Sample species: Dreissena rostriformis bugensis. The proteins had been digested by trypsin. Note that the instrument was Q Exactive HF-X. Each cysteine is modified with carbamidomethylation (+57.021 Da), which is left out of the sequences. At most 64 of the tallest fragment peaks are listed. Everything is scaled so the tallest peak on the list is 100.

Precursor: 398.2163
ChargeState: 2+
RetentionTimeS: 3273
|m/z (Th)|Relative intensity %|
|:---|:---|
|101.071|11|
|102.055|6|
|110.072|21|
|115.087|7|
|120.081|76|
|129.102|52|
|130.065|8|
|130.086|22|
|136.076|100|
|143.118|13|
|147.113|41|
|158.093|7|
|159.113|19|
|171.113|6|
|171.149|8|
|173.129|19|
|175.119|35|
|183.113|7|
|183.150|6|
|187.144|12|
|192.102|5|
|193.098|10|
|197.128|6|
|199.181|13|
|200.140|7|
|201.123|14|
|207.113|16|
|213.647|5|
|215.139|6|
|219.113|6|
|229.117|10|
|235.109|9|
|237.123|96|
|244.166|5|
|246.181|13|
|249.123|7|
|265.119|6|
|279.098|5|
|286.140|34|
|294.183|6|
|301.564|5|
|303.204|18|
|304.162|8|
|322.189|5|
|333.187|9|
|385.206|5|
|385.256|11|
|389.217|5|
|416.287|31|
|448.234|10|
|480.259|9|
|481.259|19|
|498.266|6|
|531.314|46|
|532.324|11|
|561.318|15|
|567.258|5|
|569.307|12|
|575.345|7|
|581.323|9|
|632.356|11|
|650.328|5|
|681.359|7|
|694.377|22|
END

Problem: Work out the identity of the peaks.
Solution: y1 (147.11), y2 (246.18), y3 (303.20), y4 (416.29), y5 (531.31), y6 (694.38), b2 (265.12), y1-H2O (129.10), y1-NH3 (130.09), a2 (237.12), internal DLG (286.14), internal DLGV (385.21), immonium Y (136.08)

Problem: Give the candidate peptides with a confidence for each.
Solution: TYDLGVK, probability 99%

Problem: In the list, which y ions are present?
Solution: y1, y2, y3, y4, y5 and y6.